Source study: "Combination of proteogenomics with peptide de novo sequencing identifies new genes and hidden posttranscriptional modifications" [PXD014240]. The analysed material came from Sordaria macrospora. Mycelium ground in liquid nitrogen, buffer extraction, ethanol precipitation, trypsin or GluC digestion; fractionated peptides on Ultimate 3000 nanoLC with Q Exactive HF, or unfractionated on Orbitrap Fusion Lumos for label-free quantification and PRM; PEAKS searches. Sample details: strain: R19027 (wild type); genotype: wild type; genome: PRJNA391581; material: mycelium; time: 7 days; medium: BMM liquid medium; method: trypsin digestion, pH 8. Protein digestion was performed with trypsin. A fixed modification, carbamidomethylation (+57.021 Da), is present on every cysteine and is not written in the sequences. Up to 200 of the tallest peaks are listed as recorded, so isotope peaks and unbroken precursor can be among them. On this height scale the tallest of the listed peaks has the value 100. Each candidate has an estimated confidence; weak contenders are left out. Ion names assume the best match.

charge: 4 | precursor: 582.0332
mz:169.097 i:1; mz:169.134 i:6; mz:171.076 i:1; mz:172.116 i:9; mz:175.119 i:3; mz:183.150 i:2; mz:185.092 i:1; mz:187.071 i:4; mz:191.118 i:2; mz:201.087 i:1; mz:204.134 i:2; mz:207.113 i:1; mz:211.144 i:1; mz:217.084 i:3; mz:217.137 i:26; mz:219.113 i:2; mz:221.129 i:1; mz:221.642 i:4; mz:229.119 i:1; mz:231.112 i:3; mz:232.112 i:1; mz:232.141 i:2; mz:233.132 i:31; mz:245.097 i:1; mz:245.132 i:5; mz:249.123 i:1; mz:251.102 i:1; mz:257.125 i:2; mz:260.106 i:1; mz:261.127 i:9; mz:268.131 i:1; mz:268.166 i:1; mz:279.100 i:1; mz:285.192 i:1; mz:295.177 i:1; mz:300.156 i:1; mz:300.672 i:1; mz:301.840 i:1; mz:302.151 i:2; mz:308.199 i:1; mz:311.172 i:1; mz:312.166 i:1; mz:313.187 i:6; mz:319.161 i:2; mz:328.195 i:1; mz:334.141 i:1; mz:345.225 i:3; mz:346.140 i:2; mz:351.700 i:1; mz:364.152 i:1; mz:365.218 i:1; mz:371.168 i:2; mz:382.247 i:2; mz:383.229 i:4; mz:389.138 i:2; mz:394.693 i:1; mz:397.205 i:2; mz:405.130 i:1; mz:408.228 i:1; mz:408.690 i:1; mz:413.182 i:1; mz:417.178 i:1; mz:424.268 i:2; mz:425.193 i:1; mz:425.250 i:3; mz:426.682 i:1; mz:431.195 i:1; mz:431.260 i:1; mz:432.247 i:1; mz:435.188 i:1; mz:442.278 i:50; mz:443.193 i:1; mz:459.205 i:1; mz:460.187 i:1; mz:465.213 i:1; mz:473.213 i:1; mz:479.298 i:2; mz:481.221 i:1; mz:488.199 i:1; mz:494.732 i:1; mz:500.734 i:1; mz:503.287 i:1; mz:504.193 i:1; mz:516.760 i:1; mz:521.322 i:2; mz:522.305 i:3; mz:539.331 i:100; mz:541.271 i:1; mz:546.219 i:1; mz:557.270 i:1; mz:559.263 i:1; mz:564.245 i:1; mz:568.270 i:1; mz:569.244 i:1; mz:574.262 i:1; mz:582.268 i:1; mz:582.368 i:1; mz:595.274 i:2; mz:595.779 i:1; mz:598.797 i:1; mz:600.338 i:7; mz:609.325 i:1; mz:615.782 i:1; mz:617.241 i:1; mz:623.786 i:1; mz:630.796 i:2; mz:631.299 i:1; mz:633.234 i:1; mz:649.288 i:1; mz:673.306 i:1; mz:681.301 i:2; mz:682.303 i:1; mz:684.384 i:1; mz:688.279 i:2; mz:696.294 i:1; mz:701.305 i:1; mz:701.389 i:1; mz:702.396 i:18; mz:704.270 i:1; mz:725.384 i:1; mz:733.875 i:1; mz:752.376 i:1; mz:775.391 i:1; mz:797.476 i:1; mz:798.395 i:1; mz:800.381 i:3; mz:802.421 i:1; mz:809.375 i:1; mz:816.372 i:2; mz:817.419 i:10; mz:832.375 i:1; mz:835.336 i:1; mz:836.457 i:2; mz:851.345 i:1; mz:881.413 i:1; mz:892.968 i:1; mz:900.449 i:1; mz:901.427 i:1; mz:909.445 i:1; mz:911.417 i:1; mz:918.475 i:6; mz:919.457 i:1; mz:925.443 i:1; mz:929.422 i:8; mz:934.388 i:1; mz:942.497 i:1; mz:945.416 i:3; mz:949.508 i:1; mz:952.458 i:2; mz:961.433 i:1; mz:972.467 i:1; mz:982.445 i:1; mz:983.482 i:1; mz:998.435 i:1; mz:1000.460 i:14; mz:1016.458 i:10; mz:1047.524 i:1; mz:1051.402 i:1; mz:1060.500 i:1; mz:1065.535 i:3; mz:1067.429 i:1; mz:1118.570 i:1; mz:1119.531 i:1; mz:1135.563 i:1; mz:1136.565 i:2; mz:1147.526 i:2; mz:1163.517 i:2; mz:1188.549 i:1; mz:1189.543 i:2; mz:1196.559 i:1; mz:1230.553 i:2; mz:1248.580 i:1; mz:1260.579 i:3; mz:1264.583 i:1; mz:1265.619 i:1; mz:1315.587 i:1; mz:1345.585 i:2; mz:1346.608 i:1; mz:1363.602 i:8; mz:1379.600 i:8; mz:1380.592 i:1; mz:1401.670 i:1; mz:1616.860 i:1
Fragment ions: 175.12 y1; 183.15 IP-CO internal; 185.09 PS internal; 191.12 AF-CO internal; 201.09 EA internal; 211.14 IP internal; 217.14 a2; 219.11 AF internal; 221.13 FT-CO internal; 221.64 y4++; 229.12 VE internal; 231.11 FT-H2O internal; 232.11 CV-CO internal; 232.14 y2; 245.10 PM[Oxidation] internal; 245.13 b2; 249.12 FT internal; 251.10 DY-CO internal; 260.11 CV internal; 268.17 PLG internal; 279.10 DY internal; 295.18 PSK-H2O internal; 300.16 VEA internal; 308.20 PPL internal; 313.19 PSK internal; 328.20 y3-NH3; 345.23 y3; 346.14 FTD-H2O internal; 351.70 y6++; 364.15 FTD internal; 365.22 PPLG internal; 405.13 PM[Oxidation]C internal; 424.27 y4-H2O; 425.25 y4-NH3; 435.19 AFTD internal; 442.28 y4; 460.19 CVEA internal; 481.22 b8++; 504.19 PM[Oxidation]CV internal; 522.31 y5-NH3; 539.33 y5; 595.27 b10++; 595.78 b10++ M+1; 630.80 b11++; 631.30 b11++ M+1; 633.23 PM[Oxidation]CVE internal; 702.40 y6; 704.27 PM[Oxidation]CVEA internal; 817.42 y7; 900.45 y8-H2O; 918.48 y8; 961.43 b8; 982.45 b17-NH3++; 1047.52 y9-H2O; 1060.50 b9; 1065.54 y9; 1118.57 y10-H2O; 1136.57 y10; 1189.54 b10; 1248.58 y11-NH3; 1260.58 b11; 1265.62 y11
Best match: MIPSKPM[Oxidation]CVEAFTDYPPLGR
Estimated confidence: 50%
Other candidates: M[Oxidation]IPSKPMCVEAFTDYPPLGR (45%)
Source protein: Elongation factor 1-alpha (TEF, Q09069) | Residues: 403-422
Likely also present: SEHLNDLVNLYEGLK/3 at m/z 581.97, with 217.08 b2; 609.33 y5; 696.29 b6; 809.38 b7; 836.46 y7